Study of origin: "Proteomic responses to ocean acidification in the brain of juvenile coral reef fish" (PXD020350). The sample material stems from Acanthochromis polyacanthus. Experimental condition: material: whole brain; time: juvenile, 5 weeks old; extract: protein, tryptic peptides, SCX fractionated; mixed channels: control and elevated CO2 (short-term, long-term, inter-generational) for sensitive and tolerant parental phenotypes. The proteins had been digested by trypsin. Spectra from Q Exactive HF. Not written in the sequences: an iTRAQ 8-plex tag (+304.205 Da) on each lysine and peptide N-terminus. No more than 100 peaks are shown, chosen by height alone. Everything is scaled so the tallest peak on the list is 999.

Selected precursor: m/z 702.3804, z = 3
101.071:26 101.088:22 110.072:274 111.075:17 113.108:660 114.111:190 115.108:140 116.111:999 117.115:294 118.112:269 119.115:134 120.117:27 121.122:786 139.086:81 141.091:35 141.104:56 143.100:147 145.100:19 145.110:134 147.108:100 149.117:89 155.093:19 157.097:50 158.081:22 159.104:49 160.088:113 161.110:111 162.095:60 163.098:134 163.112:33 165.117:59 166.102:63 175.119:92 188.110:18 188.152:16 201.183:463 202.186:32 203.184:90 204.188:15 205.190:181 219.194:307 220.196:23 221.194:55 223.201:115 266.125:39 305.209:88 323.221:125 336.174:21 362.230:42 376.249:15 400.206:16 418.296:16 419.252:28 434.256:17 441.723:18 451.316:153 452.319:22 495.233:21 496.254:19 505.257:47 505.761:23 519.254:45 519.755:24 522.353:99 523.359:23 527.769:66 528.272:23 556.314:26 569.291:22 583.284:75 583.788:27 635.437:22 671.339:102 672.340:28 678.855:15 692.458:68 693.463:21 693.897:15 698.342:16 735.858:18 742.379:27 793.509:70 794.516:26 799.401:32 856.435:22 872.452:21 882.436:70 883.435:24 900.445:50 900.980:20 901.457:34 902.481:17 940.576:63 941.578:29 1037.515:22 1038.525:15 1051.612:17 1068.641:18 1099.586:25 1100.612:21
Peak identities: y1 +K (451.32) | y2 +A (522.35) | y3 +L (635.44) | y4 +G (692.46) | y5 +T (793.51) | y6 +F (940.58) | y7 +Q (1068.64) | y14^2 (872.45) | b1 +G (362.23) | b2 +G (419.25) | b3 +H (556.31) | b4 +D (671.34) | b4^2 (336.17) | b5 +A (742.38) | b6 +G (799.40) | b6^2 (400.21) | b7 +T (900.45) | b8 +H (1037.52) | b8^2 (519.25) | b9^2 +Q (583.28) | b12^2 +FTG (735.86) | y7-17 (1051.61) | b7-18 (882.44) | b7-18^2 (441.72) | b11-18^2 (698.34) | immonium Q (101.07) | immonium H (110.07) | whole tag (305.21) | reporter (113.11) | reporter (114.11) | reporter (115.11) | reporter (116.11) | reporter (117.12) | reporter (118.11) | reporter (119.12) | reporter (120.12) | reporter (121.12) | immonium H 13C (111.08) | y1 13C (452.32) | b8^2 13C (519.76) | y2 13C (523.36) | b9^2 13C (583.79) | b4 13C (672.34) | y4 13C (693.46) | y5 13C (794.52) | b7-18 13C (883.44) | y6 13C (941.58) | b8 13C (1038.53)
Peptide: GGHDAGTHQFTGLAK
Conf.: 0.99
Modifications: only the fixed ones | Elemental formula: C78[13C]14H145N27[15N]2O27 | Explained intensity: 61% | Bonds covered: 14 of 14 | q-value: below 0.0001 | From protein: ATP synthase membrane subunit k (A0A3Q1FAH6) | Location: 2-16 | Neutral mass: 2104.119 Da | Residues whose order the peaks leave open: none